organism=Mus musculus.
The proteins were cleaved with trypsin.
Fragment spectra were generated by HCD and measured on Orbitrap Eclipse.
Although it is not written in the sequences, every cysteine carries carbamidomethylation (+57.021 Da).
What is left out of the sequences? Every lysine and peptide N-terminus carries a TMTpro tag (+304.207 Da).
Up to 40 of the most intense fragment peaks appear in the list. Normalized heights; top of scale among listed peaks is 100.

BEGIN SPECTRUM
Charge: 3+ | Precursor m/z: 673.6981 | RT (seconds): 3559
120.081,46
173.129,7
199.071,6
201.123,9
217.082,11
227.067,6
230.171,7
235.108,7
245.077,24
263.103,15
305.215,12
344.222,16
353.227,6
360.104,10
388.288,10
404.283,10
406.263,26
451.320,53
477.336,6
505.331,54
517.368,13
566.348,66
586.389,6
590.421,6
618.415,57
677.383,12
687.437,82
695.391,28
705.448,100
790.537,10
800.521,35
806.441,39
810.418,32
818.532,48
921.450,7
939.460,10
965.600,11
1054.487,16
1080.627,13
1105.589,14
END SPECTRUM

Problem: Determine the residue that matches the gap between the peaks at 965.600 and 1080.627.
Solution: Measured gap 115.027 versus residue mass 115.027: a match to aspartate (D).

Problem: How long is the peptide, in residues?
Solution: Its length is 12 residues.

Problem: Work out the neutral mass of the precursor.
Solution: Neutral mass: 2018.072 Da; formula: (m/z − 1.00728) × 3.

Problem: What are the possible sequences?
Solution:
1) TVLSLFDEDEDK (almost certain, 99%)

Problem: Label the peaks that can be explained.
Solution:
y1 +K 451.320
y2 +D 566.348
y3 +E 695.391
y4 +D 810.418
y5 +E 939.460
y6 +D 1054.487
b1 +T 406.263
b2 +V 505.331
b3 +L 618.415
b4 +S 705.448
b5 +L 818.532
b6 +F 965.600
b7 +D 1080.627
y3-H2O 677.383
y5-H2O 921.450
b4-H2O 687.437
b5-H2O 800.521
a2 477.336
a3 590.421
a5 790.537
internal LS-CO 173.129
internal LS 201.123
internal DE-CO 217.082
internal DE-H2O 227.067
internal FD-CO 235.108
internal DE 245.077
internal FD 263.103
internal DED 360.104
imm(F) 120.081
intact tag 305.215